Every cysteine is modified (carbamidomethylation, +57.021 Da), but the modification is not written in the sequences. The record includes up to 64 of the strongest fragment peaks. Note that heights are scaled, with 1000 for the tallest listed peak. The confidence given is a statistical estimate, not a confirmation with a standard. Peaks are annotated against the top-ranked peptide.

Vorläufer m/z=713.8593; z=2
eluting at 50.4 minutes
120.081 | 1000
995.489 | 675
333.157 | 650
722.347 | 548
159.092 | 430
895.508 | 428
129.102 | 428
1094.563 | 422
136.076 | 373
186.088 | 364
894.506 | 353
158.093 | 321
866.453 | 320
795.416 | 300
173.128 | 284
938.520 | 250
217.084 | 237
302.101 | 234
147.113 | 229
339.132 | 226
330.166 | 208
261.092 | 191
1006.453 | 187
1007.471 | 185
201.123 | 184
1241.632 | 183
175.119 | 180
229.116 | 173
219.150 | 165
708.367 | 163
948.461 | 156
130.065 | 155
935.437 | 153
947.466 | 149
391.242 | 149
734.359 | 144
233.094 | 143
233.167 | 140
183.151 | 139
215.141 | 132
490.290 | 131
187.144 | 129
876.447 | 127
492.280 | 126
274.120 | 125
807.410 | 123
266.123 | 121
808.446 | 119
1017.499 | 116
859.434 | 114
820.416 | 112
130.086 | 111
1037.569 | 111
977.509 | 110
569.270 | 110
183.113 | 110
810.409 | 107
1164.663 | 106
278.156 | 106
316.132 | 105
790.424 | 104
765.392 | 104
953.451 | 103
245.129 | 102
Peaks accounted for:
- immonium F, 120.081
- y9, 995.489
- b3, 333.157
- y1-H2O, 129.102
- y10, 1094.563
- b2, 186.088
- a2, 158.093
- y8, 866.453
- y7, 795.416
- y1, 147.113
- y11, 1241.632
- y3, 391.242
- y1-NH3, 130.086
- y2, 278.156
- b3-NH3, 316.132
ID: NAFVEASMSVIMK, probability 99%
Chemical formula: C62H103N15O19S2 | Precursor mass error: +3.1 ppm | Matched intensity: 38% | Bonds covered: 8 of 12 | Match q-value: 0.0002 | Residues whose order the peaks leave open: N1-A2, S7-V10

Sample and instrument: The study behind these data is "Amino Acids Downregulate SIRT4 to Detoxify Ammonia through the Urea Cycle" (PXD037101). The analysed material came from Mus musculus. Conditions of this sample: material: liver; extract: carbamyl-lysine peptide immunoenrichment. The protease used was trypsin. The instrument in this experiment was Orbitrap Fusion Lumos; ions were fragmented by HCD.